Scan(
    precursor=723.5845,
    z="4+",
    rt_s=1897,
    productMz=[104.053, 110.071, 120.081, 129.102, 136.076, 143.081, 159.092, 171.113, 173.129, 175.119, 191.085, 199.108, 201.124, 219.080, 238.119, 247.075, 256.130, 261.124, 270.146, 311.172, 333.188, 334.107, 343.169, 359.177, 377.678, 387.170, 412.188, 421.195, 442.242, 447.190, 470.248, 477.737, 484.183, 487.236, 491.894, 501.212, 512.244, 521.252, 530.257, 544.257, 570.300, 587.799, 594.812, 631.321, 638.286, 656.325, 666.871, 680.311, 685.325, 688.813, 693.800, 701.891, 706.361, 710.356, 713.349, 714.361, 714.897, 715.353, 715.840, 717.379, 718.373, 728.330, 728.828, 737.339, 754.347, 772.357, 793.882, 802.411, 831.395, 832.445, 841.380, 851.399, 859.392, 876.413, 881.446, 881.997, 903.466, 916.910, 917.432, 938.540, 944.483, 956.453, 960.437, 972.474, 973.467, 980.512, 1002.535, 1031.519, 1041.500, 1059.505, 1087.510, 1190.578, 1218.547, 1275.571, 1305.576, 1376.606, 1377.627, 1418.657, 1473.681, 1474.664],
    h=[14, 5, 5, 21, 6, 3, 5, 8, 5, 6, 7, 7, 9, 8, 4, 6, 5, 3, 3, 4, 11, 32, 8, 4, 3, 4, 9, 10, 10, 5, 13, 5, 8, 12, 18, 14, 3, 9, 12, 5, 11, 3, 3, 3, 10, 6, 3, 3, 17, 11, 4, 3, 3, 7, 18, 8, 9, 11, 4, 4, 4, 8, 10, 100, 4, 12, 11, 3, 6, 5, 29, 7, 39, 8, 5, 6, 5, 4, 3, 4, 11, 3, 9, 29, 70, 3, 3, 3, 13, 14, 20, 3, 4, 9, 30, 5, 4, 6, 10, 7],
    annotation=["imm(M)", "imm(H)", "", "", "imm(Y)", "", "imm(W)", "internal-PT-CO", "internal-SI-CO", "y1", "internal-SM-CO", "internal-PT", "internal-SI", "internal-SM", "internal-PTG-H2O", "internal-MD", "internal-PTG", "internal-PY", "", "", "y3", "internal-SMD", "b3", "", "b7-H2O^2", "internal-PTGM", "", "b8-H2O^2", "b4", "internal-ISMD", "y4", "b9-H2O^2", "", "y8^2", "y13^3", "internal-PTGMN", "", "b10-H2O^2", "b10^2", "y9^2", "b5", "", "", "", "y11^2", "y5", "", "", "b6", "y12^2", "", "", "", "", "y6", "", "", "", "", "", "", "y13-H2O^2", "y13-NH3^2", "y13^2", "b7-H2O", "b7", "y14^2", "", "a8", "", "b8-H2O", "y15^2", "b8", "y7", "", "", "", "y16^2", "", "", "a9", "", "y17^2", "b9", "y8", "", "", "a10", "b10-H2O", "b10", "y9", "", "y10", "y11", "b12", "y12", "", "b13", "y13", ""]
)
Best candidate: RGEVQDSSISMDLPTGMNPYGWHGTR (very high)
PTMs: none | Precursor error: -1.3 ppm | Matched intensity: 81% | Bonds covered: 22 of 25 | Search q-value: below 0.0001 | Source protein: Methanolan biosynthesis EpsI domain-containing protein (Amuc_1469, B2UL18) | Position in protein: 28-53 | Taxon: Akkermansia muciniphila | Order not fixed by the main ion series: R1-E3, G24-T25

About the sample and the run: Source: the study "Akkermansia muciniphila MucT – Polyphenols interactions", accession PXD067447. The sample analysed here came from Akkermansia muciniphila ATCC BAA-835. The sample: strain: MucT (ATCC BAA-835); material: cells; medium: basal medium; treatment: vehicle control; time: 12 h. Enzymatic digestion was performed using trypsin. Acquired on Orbitrap Exploris 480 with HCD.